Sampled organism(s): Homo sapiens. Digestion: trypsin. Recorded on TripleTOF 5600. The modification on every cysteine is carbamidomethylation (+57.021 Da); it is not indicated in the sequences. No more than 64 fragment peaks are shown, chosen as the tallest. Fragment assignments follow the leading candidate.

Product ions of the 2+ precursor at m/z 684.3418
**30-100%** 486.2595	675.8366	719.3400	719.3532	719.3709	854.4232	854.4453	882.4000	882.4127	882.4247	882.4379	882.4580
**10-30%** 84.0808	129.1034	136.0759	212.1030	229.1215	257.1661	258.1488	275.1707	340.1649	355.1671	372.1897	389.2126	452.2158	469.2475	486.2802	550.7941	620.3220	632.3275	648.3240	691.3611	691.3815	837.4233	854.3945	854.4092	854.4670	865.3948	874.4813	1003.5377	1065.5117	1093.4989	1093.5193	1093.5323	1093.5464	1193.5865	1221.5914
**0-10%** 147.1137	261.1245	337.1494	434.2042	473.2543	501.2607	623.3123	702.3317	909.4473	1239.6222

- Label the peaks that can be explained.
  y1+ +K (147.1137), y2+ +Q (275.1707), y3+ +N (389.2126), y4+ +P (486.2595), b4+ (501.2607), b5+ +F (648.3240), b6+ +A (719.3709), b7+ +Y (882.4247), b9+ +PN (1093.5193), b10+ +Q (1221.5914), y1-H2O+ (129.1034), y2-NH3+ (258.1488), y3-NH3+ (372.1897), y4-NH3+ (469.2475), b6-NH3+ (702.3317), b7-NH3+ (865.3948), a10+ (1193.5865), precursor-NH3++ (675.8366), immonium K-NH3 (84.0808), immonium Y (136.0759)

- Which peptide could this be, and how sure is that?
  1. RLCAFAYPNQK - 0.99

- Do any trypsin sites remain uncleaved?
  Yes; the enzyme missed 1, after R1.

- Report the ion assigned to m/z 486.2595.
  What appears at m/z 486.2595 is y4+, namely the last 4 residues (PNQK), charge 1+.